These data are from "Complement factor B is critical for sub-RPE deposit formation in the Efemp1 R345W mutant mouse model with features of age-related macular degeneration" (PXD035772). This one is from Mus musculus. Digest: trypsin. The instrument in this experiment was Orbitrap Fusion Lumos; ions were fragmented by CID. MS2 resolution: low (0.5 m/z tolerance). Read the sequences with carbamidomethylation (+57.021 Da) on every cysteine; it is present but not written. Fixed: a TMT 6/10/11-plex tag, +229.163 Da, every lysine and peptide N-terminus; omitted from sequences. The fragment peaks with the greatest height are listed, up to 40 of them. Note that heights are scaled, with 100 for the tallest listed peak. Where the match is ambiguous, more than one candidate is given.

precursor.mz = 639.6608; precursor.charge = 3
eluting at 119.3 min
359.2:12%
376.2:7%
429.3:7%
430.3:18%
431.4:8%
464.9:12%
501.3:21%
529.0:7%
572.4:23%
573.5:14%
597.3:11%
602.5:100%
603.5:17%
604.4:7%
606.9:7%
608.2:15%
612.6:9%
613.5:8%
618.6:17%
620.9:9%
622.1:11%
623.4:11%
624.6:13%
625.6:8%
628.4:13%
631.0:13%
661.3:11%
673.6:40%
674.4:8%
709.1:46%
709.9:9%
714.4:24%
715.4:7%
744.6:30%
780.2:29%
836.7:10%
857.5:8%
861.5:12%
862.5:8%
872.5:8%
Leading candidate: QGPTDEAQM(ox)AAAAALAR
Posterior probability: 0.99
Elemental formula: C76[13C]4H134N23[15N]O28S; Monoisotopic mass: 1915.9625 Da; Intensity explained: 62%; Cleavages seen: 8 of 16; Residues the ladder does not order: Q1-E6, A7-Q8, A16-R17
Peak assignments: 602.5 (b9++), 709.1 (b12++), 673.6 (b11++), 744.6 (b13++), 780.2 (b14++ or y16++), 714.4 (y8), 572.4 (y6), 501.3 (y5), 430.3 (y4), 861.5 (y9), 359.2 (y3), 836.7 (b15++), 857.5 (b6), 862.5 (y9 M+1), 715.4 (y8 M+1), 529.0 (b8++), 429.3 (b6++)